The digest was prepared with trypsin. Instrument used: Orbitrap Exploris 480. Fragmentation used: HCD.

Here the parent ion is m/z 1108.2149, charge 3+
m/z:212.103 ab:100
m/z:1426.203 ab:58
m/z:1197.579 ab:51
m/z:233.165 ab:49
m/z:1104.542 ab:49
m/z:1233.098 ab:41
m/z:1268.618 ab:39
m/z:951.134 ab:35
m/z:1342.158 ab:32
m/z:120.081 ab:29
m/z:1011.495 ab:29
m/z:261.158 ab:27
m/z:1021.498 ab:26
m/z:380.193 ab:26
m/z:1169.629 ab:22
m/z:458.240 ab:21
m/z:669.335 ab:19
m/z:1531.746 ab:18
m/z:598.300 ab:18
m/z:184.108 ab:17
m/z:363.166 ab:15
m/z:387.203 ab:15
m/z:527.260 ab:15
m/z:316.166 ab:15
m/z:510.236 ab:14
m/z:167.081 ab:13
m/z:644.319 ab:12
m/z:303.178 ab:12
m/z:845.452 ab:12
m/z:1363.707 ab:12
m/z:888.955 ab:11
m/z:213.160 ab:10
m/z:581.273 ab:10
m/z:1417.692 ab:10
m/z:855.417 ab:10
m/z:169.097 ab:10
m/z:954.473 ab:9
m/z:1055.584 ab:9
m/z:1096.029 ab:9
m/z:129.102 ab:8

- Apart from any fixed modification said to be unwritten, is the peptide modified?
  No, none to report.

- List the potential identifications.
  FIPNPAFAAWWNMGNLEGHGGPLSQQQINK (secure, 99%)

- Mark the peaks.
  212.103 = PN internal, 1426.203 = y26 2+, 1197.579 = y21 2+, 233.165 = a2, 1104.542 = y20 2+, 1233.098 = y22 2+, 1268.618 = y23 2+, 1342.158 = y24 2+, 120.081 = F immonium, 1011.495 = y19 2+, 261.158 = b2, 1021.498 = y28 3+, 380.193 = PNPA internal, 1169.629 = y11, 458.240 = PAFAA internal, 1531.746 = b28 2+, 598.300 = PNPAFA internal, 184.108 = PN-CO internal, 387.203 = PAFA internal, 527.260 = PNPAF internal, 316.166 = PAF internal, 644.319 = PAFAAW internal, 845.452 = y7, 1363.707 = y13, 888.955 = y17 2+, 1417.692 = y26-NH3 2+, 169.097 = PA internal, 954.473 = y18 2+, 1055.584 = y9, 1096.029 = y20-NH3 2+, 129.102 = y1-H2O